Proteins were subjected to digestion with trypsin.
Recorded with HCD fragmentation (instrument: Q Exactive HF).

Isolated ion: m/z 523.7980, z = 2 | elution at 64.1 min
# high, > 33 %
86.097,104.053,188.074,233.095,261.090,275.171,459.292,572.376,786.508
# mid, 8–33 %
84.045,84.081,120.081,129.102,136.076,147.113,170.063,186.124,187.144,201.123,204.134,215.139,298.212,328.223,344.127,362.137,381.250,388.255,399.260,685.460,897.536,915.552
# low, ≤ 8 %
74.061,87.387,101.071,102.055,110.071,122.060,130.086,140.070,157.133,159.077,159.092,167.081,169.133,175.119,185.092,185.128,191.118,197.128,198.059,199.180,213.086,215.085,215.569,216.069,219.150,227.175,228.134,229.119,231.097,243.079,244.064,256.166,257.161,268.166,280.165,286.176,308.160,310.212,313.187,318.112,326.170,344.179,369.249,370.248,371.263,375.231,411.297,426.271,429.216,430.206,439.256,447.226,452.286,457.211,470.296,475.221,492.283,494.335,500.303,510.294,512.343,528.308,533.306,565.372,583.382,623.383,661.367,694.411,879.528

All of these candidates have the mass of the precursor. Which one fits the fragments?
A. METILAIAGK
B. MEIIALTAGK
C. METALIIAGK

Best fit: A
b and y ions that find a matching peak: 12 for A, 6 for B and 9 for C.

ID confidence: 99%
Peak annotations:
- imm. T, 74.061
- imm. E-H2O, 84.045
- imm. K-NH3, 84.081
- imm. L/I, 86.097
- imm. E, 102.055
- imm. M, 104.053
- y(1)-H2O, 129.102
- y(1)-NH3, 130.086
- y(1), 147.113
- int(LA-CO), 157.133
- int(LA), 185.128
- y(2)-H2O, 186.124
- int(TI-CO), 187.144
- int(TI-H2O), 197.128
- int(IL-CO), 199.180
- y(2), 204.134
- int(ET-H2O), 213.086
- int(TI), 215.139
- int(IL), 227.175
- int(ET), 231.097
- a(2), 233.095
- b(2)-H2O, 243.079
- int(AIA), 256.166
- y(3)-H2O, 257.161
- b(2), 261.090
- y(3), 275.171
- int(ILA), 298.212
- int(TIL-H2O), 310.212
- int(AIAG), 313.187
- int(ETI-H2O), 326.170
- int(TIL), 328.223
- b(3)-H2O, 344.127
- int(ETI), 344.179
- b(3), 362.137
- int(LAIA), 369.249
- y(4), 388.255
- int(TILA), 399.260
- int(ILAI), 411.297
- a(4), 447.226
- b(4)-H2O, 457.211
- y(5), 459.292
- b(4), 475.221
- y(6), 572.376
- y(7), 685.460
- y(8), 786.508
- y(9)-H2O, 897.536
- y(9), 915.552